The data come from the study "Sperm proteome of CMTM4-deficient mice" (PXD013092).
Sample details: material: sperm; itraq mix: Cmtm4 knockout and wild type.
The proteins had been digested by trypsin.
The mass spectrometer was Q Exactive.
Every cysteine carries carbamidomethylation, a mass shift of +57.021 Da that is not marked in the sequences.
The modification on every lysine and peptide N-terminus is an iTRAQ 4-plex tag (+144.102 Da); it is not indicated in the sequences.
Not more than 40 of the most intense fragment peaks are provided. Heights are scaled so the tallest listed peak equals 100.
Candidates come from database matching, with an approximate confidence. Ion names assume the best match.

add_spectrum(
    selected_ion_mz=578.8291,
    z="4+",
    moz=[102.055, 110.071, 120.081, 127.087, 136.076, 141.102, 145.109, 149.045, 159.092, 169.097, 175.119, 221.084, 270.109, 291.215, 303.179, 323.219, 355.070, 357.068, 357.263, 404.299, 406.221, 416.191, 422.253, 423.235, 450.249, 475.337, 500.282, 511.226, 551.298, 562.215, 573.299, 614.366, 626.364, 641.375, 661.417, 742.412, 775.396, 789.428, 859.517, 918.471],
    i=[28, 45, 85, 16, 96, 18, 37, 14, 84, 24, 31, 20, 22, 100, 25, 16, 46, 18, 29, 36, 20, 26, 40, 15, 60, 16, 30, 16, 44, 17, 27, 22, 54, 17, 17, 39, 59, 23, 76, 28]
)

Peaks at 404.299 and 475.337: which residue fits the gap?
With a residue mass of 71.037, alanine (A) matches the gap of 71.038.

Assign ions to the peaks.
y1	291.215
y2	404.299
y3	475.337
y4	661.417
y6	859.517
y10++	641.375
b2	357.263
b5	626.364
b6	789.428
b7	918.471
int. PGD	270.109
int. LATH	423.235
int. PGDYE	562.215
imm(E)	102.055
imm(H)	110.071
imm(Y)	136.076
imm(W)	159.092
tag ion	145.109

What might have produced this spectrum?
VLPGDYEILATHPTWALK (99%)

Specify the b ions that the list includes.
b2, b5, b6 and b7.

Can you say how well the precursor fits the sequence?
The theoretical m/z is 578.8278, which gives an error of +2.3 ppm.

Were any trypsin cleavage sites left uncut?
No missed cleavages.

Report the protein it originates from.
BOS complex subunit NOMO1 (Nomo1, Q6GQT9), residues 168 to 185.